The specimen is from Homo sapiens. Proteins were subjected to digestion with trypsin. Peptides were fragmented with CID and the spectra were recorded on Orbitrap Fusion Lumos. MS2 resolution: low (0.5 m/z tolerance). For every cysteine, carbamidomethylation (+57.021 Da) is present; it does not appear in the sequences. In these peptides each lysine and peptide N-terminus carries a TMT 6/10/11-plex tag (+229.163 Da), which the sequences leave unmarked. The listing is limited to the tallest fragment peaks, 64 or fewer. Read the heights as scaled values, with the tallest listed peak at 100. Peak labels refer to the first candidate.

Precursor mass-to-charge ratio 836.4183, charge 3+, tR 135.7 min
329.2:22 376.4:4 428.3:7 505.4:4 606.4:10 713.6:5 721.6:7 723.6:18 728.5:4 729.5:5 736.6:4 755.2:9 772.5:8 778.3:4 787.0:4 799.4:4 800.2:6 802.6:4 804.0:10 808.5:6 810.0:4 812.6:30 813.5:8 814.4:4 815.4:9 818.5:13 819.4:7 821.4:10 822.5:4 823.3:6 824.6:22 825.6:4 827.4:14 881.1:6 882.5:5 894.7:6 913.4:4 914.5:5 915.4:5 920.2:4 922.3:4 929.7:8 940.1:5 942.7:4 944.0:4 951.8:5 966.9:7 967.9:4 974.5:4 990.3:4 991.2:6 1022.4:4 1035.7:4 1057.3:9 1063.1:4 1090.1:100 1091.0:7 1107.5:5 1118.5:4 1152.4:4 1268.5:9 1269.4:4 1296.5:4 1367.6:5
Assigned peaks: [(329.2, "y3 +PGR"), (428.3, "y4 +V"), (818.5, "y7 +DFQ"), (1107.5, "y9 +CE"), (713.6, "b5"), (812.6, "b6 +V"), (1090.1, "b18(2+)"), (813.5, "b6 isotope"), (819.4, "y7 isotope")]
Matches:
1) LEALGVPDGATFCEDFQVPGR 90%
Calculated mass: 2506.2365 Da | Share of listed intensity explained: 37% | Cleavages seen: 6 of 20 | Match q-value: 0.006 | Taxon: Homo sapiens | Precursor neutral mass: 2506.233 Da | Order taken from the database: L1-G5, P7-F12, C13-E14, D15-Q17, P19-R21